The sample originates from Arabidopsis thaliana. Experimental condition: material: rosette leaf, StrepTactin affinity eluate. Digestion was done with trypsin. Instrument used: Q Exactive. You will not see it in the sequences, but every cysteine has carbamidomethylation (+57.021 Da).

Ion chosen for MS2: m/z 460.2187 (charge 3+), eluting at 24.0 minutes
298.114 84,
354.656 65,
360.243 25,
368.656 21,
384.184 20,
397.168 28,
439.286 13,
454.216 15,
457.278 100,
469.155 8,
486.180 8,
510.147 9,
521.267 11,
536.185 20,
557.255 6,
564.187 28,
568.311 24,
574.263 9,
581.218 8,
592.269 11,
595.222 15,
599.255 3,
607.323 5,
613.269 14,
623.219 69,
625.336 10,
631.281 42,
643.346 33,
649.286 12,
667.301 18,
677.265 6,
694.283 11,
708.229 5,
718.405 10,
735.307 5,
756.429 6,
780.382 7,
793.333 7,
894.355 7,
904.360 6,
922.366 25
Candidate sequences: {"NNPCLIGEPGVGK plus an aluminium ion in place of three protons (+23.958 Da), site not determined": "40%"}
Neutral mass: 1377.634 Da
What each peak is:
298.114 84 <?>,
354.656 65 <?>,
360.243 25 <?>,
368.656 21 <?>,
384.184 20 <?>,
397.168 28 <?>,
439.286 13 <?>,
454.216 15 <prec-H2O^3+>,
457.278 100 <y5>,
469.155 8 <b4-NH3>,
486.180 8 <b4>,
510.147 9 <?>,
521.267 11 <?>,
536.185 20 <?>,
557.255 6 <?>,
564.187 28 <?>,
568.311 24 <?>,
574.263 9 <?>,
581.218 8 <?>,
592.269 11 <y6-H2O>,
595.222 15 <?>,
599.255 3 <b5>,
607.323 5 <?>,
613.269 14 <?>,
623.219 69 <?>,
625.336 10 <?>,
631.281 42 <?>,
643.346 33 <?>,
649.286 12 <y7-H2O>,
667.301 18 <y7>,
677.265 6 <?>,
694.283 11 <PCLIGE[Cation:Al] internal>,
708.229 5 <?>,
718.405 10 <?>,
735.307 5 <?>,
756.429 6 <?>,
780.382 7 <y8>,
793.333 7 <?>,
894.355 7 <?>,
904.360 6 <b8-H2O>,
922.366 25 <b8>